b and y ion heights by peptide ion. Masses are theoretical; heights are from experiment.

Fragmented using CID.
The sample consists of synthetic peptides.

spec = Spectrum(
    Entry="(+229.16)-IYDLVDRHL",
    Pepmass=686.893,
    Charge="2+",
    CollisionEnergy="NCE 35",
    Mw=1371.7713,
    moz=np.array([269.161,343.254,425.262,506.318,540.289,552.816,621.345,639.357,734.429,752.441,833.497,867.468,948.524,1030.532,1104.625]),
    rel_int=np.array([60,80,220,50,30,220,999,40,100,480,80,50,340,150,60]),
    ion=["y2","b1","y3","b2","y4","b7++","b3","y5","b4","y6","b5","y7","b6","y8","b7"]
)

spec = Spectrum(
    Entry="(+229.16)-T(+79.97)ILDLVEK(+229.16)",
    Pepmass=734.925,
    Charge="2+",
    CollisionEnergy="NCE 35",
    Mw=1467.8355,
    moz=np.array([359.239,376.276,411.184,416.753,473.295,505.318,524.268,529.837,604.387,637.352,717.471,752.379,832.498,865.463,945.582,964.532,1058.666,1093.574]),
    rel_int=np.array([20,350,130,20,70,230,60,40,300,270,999,260,210,200,260,80,310,110]),
    ion=["y4++","y1","b1","y5++","y6++","y2","b2","y7++","y3","b3","y4","b4","y5","b5","y6","b6","y7","b7"]
)

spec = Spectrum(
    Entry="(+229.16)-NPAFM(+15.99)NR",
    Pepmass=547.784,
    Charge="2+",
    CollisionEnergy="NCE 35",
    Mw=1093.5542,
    moz=np.array([175.119,289.162,344.213,376.181,436.197,441.266,512.303,583.266,654.303,659.371,751.356,806.407,920.450]),
    rel_int=np.array([120,60,999,50,20,60,340,50,40,400,819,130,130]),
    ion=["y1","y2","b1","y6++","y3","b2","b3","y4","y5","b4","y6","b5","b6"]
)

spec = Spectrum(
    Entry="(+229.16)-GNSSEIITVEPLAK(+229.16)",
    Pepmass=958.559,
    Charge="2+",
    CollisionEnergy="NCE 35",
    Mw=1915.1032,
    moz=np.array([376.276,401.235,447.313,488.267,560.397,575.299,657.450,704.341,786.492,817.425,885.561,930.509,986.608,1031.557,1099.692,1130.625,1212.776,1259.668,1341.819,1356.721,1428.851,1469.805,1515.883,1540.842]),
    rel_int=np.array([180,40,170,50,30,70,999,490,380,509,170,450,460,240,310,190,160,659,50,20,40,60,20,60]),
    ion=["y1","b2","y2","b3","y3","b4","y4","b5","y5","b6","y6","b7","y7","b8","y8","b9","y9","b10","y10","b11","y11","b12","y12","b13"]
)

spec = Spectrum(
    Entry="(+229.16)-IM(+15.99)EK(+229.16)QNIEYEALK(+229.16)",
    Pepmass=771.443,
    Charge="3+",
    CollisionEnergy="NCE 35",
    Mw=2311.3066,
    moz=np.array([376.276,489.360,560.397,609.849,666.391,689.440,730.913,812.444,847.498,852.503,876.966,912.484,969.026,981.545]),
    rel_int=np.array([500,500,749,500,749,500,999,500,500,749,999,749,500,500]),
    ion=["y1","y2","y3","b6++","b7++","y4","b8++","b9++","y10++","y5","b10++","b11++","b12++","y6"]
)

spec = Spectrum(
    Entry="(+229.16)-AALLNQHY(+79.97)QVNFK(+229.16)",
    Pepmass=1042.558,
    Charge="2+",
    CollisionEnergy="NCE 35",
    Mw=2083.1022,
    moz=np.array([301.207,372.244,376.276,485.328,489.290,523.344,554.276,598.413,610.805,622.805,637.387,674.834,712.456,736.456,743.856,781.390,800.398,840.514,854.924,856.940,864.514,892.458,977.573,1107.544,1220.603,1244.603,1348.661,1372.661,1447.730,1486.704,1561.773,1599.788,1708.841,1712.872,1783.909]),
    rel_int=np.array([110,250,999,280,110,200,110,270,90,140,240,70,400,160,440,100,170,519,110,250,140,440,899,180,260,290,170,40,250,250,140,130,340,110,50]),
    ion=["b1","b2","y1","b3","b7++","y2","y6++","b4","b8++","y7++","y3","b9++","b5","y4","y9++","b11++","y10++","b6","b12++","y11++","y5","y12++","b7","y6","b8","y7","b9","y8","b10","y9","b11","y10","b12","y11","y12"]
)

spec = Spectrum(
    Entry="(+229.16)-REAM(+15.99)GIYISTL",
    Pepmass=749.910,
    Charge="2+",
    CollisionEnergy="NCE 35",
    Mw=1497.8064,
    moz=np.array([233.150,320.182,386.271,395.708,433.266,452.250,515.314,533.781,586.351,590.323,596.329,633.839,684.363,709.413,733.386,790.408,903.492,913.470,984.507,1066.555,1179.639,1266.671]),
    rel_int=np.array([30,30,40,10,10,80,80,619,60,849,50,749,999,160,150,20,230,10,30,190,210,60]),
    ion=["y2","y3","b1","b5++","y4","b6++","b2","b7++","b3","b8++","y5","b9++","b10++","y6","b4","b5","b6","y8","y9","b7","b8","b9"]
)

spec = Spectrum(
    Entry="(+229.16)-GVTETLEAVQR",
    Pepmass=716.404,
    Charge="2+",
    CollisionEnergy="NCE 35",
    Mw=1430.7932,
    moz=np.array([287.192,303.178,358.208,386.260,402.246,473.283,487.308,602.326,616.350,717.398,816.457,830.482,945.500,959.525,1030.562,1046.548,1129.630,1145.616,1257.689]),
    rel_int=np.array([190,30,210,290,40,899,140,90,430,10,420,320,160,999,549,609,420,130,240]),
    ion=["b1","y2","y6++","b2","y3","y4","b3","y5","b4","b5","y7","b6","y8","b7","b8","y9","b9","y10","b10"]
)

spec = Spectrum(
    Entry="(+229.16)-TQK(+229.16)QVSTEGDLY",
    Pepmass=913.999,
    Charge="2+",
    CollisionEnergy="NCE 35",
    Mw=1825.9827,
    moz=np.array([565.850,616.374,680.895,709.406,766.920,816.534,823.462,944.593,1043.661,1130.693]),
    rel_int=np.array([30,30,170,40,999,10,320,20,40,20]),
    ion=["b6++","b7++","b8++","b9++","b10++","b3","b11++","b4","b5","b6"]
)

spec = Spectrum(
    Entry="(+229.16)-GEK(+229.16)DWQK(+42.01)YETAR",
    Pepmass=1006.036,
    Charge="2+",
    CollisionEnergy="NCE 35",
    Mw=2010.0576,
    moz=np.array([347.204,416.234,476.246,601.832,639.310,686.885,768.417,773.492,798.423,809.415,832.938,862.944,883.462,888.519,918.980,937.474,1074.598,1123.553,1202.657,1238.580,1372.763,1535.826,1595.838,1664.868,1765.916,1836.953]),
    rel_int=np.array([40,30,20,30,40,60,100,70,200,70,150,30,80,999,90,40,40,789,70,60,50,30,20,60,10,60]),
    ion=["y3","b2","y4","b6++","y5","b7++","b8++","b3","y10++","y6","b9++","y11++","b10++","b4","b11++","y7","b5","y8","b6","y9","b7","b8","y10","b9","b10","b11"]
)

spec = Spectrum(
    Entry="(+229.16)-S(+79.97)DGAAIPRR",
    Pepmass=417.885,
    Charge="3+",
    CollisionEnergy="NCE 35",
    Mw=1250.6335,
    moz=np.array([175.119,214.640,271.182,306.701,342.219,370.730,397.169,428.273,512.195,539.268,541.357,569.217,612.394,640.254,711.291,824.375]),
    rel_int=np.array([50,70,50,40,40,999,40,240,260,30,10,20,10,50,130,20]),
    ion=["y1","y3++","y4++","y5++","y6++","y7++","b1","y3","b2","b8++","y4","b3","y5","b4","b5","b6"]
)